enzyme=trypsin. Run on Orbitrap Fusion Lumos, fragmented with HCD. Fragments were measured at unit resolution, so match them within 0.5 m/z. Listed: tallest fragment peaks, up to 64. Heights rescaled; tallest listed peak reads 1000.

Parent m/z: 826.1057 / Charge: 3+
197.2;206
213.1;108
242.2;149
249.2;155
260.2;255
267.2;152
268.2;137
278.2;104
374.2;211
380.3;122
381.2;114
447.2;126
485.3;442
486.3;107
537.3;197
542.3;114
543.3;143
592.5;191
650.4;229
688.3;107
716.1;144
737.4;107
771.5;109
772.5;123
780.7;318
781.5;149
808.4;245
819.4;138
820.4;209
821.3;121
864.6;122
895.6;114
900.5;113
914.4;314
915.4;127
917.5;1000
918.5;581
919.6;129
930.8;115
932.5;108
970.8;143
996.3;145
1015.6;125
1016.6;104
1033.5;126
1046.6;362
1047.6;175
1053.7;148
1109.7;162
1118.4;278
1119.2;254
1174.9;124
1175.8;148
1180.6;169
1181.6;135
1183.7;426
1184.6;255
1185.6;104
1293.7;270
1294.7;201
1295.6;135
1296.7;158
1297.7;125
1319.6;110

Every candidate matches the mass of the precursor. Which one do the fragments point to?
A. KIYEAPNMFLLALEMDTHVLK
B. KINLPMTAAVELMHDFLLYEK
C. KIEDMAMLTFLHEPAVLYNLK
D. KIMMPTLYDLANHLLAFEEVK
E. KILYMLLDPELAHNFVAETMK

Option C. Matched b and y ions: 7 for A, 3 for B, 29 for C, 5 for D and 6 for E.

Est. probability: 0.99
Identified fragments:
m/z 242.2: b2
m/z 260.2: y2
m/z 374.2: y3
m/z 537.3: y4
m/z 592.5: y10(2+)
m/z 650.4: y5
m/z 688.3: b6
m/z 716.1: b12(2+)
m/z 780.7: b13(2+)
m/z 819.4: b7
m/z 864.6: b15(2+)
m/z 900.5: y8-NH3
m/z 914.4: b8-H2O or b16(2+)
m/z 917.5: y8
m/z 918.5: y8 13C
m/z 930.8: y16(2+)
m/z 932.5: b8
m/z 970.8: b17(2+)
m/z 996.3: y17(2+)
m/z 1015.6: b9-H2O
m/z 1033.5: b9
m/z 1046.6: y9
m/z 1047.6: y9 13C
m/z 1053.7: y18(2+)
m/z 1118.4: y19(2+)
m/z 1174.9: y20(2+)
m/z 1180.6: b10
m/z 1181.6: b10 13C
m/z 1183.7: y10
m/z 1184.6: y10 13C
m/z 1293.7: b11
m/z 1294.7: b11 13C
m/z 1296.7: y11
m/z 1297.7: y11 13C